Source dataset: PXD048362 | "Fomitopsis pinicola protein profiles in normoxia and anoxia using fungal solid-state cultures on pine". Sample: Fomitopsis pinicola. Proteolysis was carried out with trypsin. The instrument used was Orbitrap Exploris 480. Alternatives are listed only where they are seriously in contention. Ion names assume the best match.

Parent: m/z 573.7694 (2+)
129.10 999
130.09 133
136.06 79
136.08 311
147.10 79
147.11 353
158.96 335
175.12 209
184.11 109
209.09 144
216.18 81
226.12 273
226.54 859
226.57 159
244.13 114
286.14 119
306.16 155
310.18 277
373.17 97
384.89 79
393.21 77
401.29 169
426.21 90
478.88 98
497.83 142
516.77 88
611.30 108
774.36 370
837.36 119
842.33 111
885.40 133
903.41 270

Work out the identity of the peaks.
{"y1 +K": 147.11, "y2 +Y": 310.18, "y5 +SDV": 611.30, "y5++": 306.16, "y6 +Y": 774.36, "y7 +E": 903.41, "b2 +DK": 244.13, "b3 +E": 373.17, "b7": 837.36, "y1-H2O": 129.10, "y1-NH3": 130.09, "y7-H2O": 885.40, "b2-H2O": 226.12, "Imm-Y": 136.08}

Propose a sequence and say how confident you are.
DKEYSDVYK [high]

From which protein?
Probable enoyl-CoA hydratase, mitochondrial (FOMPIDRAFT_1026546, S8F3B0, Fomitopsis schrenkii), residues 76 to 84.